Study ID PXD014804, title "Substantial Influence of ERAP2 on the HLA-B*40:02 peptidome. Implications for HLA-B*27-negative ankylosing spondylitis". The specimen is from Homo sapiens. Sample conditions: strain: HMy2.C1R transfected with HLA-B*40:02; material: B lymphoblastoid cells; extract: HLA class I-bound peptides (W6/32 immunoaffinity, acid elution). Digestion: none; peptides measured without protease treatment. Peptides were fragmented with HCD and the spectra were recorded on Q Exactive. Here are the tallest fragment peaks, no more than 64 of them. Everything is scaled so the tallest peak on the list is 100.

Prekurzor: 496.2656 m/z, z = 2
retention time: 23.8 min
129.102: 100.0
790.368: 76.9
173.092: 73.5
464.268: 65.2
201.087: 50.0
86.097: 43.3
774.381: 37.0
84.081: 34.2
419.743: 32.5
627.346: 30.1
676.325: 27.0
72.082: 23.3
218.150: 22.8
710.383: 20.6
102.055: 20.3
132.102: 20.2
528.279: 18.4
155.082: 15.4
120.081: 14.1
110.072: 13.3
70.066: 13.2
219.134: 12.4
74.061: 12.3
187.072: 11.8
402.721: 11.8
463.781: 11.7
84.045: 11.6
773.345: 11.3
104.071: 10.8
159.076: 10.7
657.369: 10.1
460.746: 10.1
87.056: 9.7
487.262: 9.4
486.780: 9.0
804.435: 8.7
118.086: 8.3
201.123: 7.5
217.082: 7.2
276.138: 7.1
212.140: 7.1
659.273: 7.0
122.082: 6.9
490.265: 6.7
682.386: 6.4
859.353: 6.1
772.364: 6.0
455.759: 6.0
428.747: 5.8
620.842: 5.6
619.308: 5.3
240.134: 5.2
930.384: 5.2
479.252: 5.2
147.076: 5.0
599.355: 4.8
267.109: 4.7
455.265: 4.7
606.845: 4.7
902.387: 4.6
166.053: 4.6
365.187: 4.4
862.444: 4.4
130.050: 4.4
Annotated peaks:
mz,ion
72.08,V immonium
84.05,E-H2O immonium
84.08,K-NH3 immonium
86.10,L/I immonium
102.06,E immonium
201.12,y2-NH3+
218.15,y2+
365.19,y3+
464.27,precursor-CH4SO++
487.26,precursor-H2O++
528.28,b4+
599.36,a5+
627.35,b5+
710.38,b6-CH4SO+
774.38,b6+
Interpretation: REIEVM[Oxidation]KA (fairly confident)
Modifications: oxidation on M6
Calculated mass: 990.5168 Da
Backbone bonds with an ion: 3 of 7
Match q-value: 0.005
Protein: Copper homeostasis protein cutC homolog (CUTC, Q9NTM9)
Protein positions: 94-101
Organism: Homo sapiens
Observed mass: 990.517 Da